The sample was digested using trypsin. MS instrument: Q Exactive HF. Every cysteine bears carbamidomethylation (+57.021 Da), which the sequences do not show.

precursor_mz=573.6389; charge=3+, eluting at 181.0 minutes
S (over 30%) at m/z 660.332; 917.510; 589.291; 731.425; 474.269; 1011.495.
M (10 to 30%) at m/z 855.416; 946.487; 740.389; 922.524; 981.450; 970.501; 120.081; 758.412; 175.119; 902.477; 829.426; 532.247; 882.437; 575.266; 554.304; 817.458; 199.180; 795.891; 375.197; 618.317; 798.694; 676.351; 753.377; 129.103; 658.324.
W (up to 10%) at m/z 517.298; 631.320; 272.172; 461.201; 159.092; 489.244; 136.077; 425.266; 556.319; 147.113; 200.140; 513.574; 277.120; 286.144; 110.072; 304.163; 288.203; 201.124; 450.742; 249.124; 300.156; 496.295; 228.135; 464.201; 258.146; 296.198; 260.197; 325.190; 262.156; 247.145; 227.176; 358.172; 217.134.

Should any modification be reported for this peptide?
No.

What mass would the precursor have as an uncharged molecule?
First m/z − 1.00728, then × 3: 1717.895 Da.

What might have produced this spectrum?
FVKIDVDELADVAER, very strong, 99%

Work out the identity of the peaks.
y6: 660.332
y5: 589.291
y4: 474.269
b8: 946.487
imm F: 120.081
y1: 175.119
b7: 817.458
y3: 375.197
y5-H2O^2: 286.144
y2: 304.163
int LAD: 300.156
b2: 247.145
y3-NH3: 358.172

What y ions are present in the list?
y1, y2, y3, y4, y5 and y6.

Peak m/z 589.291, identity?
Ion: y5. m/z: 589.291. Corresponds to the last 5 residues (DVAER), charge 1+.

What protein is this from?
Thioredoxin (BN1205_013920, A0A0F7UN03, Toxoplasma gondii), residues 55 to 69.

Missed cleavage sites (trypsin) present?
1, on the C-terminal side of K3.